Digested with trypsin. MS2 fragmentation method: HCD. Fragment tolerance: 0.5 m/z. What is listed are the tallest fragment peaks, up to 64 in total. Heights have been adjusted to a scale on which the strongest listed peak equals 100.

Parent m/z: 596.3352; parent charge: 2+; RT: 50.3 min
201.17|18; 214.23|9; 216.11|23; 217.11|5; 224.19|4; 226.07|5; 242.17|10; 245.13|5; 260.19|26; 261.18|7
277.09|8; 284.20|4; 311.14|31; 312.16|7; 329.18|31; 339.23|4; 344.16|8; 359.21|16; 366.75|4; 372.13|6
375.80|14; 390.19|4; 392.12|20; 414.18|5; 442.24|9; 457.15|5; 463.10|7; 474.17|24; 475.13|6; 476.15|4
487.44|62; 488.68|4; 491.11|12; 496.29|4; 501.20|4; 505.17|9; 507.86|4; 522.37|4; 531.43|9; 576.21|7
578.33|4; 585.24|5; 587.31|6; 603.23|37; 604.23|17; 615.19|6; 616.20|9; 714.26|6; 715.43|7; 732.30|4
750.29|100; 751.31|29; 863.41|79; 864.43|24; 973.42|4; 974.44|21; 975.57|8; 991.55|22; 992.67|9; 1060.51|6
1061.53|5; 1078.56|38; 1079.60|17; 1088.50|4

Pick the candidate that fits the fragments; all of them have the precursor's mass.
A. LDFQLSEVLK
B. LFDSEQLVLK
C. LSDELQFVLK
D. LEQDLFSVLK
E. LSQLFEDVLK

E

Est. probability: 0.99
Assignments:
* 260.19 = y2
* 359.21 = y3
* 474.17 = y4
* 603.23 = y5
* 750.29 = y6
* 375.80 = y6²⁺
* 863.41 = y7
* 991.55 = y8
* 496.29 = y8²⁺
* 1078.56 = y9
* 201.17 = b2
* 329.18 = b3
* 442.24 = b4
* 242.17 = y2-H2O
* 457.15 = y4-NH3
* 585.24 = y5-H2O
* 732.30 = y6-H2O
* 973.42 = y8-H2O
* 974.44 = y8-NH3
* 487.44 = y8-H2O²⁺
* 1060.51 = y9-H2O
* 311.14 = b3-H2O
* 414.18 = a4
* 587.31 = precursor-H2O²⁺
* 475.13 = y4 M+1
* 604.23 = y5 M+1
* 751.31 = y6 M+1
* 864.43 = y7 M+1
* 975.57 = y8-NH3 M+1
* 992.67 = y8 M+1
* 1079.60 = y9 M+1